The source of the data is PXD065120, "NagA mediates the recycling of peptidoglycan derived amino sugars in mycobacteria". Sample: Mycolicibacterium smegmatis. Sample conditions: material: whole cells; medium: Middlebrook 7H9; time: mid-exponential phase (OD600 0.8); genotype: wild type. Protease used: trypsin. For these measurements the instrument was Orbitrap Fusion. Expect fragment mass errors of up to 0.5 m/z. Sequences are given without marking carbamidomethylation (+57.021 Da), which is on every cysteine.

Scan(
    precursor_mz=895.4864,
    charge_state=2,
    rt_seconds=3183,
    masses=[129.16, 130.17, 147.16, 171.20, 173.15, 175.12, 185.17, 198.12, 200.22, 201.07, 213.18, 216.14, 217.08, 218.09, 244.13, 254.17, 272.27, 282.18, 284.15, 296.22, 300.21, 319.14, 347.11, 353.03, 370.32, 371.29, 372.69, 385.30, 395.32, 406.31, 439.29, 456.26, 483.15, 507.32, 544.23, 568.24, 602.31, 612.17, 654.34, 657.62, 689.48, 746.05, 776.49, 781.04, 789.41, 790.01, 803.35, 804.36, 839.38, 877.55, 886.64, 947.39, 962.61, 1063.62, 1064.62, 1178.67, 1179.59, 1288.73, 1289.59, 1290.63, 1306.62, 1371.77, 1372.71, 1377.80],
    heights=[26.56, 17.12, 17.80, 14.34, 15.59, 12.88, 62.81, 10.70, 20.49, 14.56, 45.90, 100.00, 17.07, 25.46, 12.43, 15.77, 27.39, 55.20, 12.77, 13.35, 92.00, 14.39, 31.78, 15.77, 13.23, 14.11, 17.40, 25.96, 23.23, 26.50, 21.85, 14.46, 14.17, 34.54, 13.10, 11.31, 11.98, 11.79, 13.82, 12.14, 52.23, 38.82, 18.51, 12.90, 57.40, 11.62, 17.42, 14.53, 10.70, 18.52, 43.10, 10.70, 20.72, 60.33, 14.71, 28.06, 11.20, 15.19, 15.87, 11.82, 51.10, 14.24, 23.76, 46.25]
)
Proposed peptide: VLSLAQDTADRLTSTAK
Confidence: 0.99
Modifications: none
Molecular formula: C75H132N22O28
Share of listed intensity explained: 61%
Bond coverage: 13 of 16
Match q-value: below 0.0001
Source protein: Cell wall synthesis protein Wag31 (wag31, A0R006)
Taxon: Mycolicibacterium smegmatis
Observed mass: 1788.958 Da
Explained peaks: 300.21 is b3, 185.17 is a2, 1063.62 is y10, 789.41 is y15++, 282.18 is b3-H2O, 689.48 is y13++, 1306.62 is y12, 1377.80 is y13, 213.18 is b2, 886.64 is p-H2O++, 746.05 is y14++, 507.32 is y5, 1178.67 is y11, 272.27 is a3, 129.16 is y1-H2O, 406.31 is y4, 385.30 is a4, 218.09 is y2, 395.32 is b4-H2O, 962.61 is y9, 200.22 is y2-H2O, 776.49 is y7, 147.16 is y1, 1288.73 is y12-H2O, 1064.62 is y10 13C, 456.26 is a5, 319.14 is y3, 1179.59 is y11 13C